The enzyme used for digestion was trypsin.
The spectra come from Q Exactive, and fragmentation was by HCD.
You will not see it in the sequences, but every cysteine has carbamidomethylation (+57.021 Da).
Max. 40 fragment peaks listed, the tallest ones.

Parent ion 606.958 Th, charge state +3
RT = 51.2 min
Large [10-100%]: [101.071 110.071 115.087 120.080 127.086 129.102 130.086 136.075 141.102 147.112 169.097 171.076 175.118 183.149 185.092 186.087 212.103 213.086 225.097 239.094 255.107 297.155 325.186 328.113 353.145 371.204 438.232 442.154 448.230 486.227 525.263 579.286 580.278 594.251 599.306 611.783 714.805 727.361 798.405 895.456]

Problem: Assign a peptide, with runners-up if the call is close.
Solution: {"QGSPINPDDPAQIDSHK": 0.99}

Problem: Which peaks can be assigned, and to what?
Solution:
- 147.112: y1
- 371.204: y3
- 486.227: y4
- 599.306: y5
- 727.361: y6
- 798.405: y7
- 895.456: y8
- 448.230: y8(2+)
- 611.783: y11(2+)
- 186.087: b2
- 129.102: y1-18
- 130.086: y1-17
- 255.107: b3-18
- 353.145: b4-17
- 579.286: b6-18
- 580.278: b6-17
- 101.071: a1
- 141.102: internal PA-28
- 169.097: internal PA
- 185.092: internal SP
- 212.103: internal NP
- 213.086: internal PD
- 225.097: internal SH
- 297.155: internal PAQ
- 325.186: internal PIN
- 328.113: internal PDD
- 442.154: internal NPDD
- 525.263: internal PAQID
- 110.071: immonium H

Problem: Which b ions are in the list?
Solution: b2.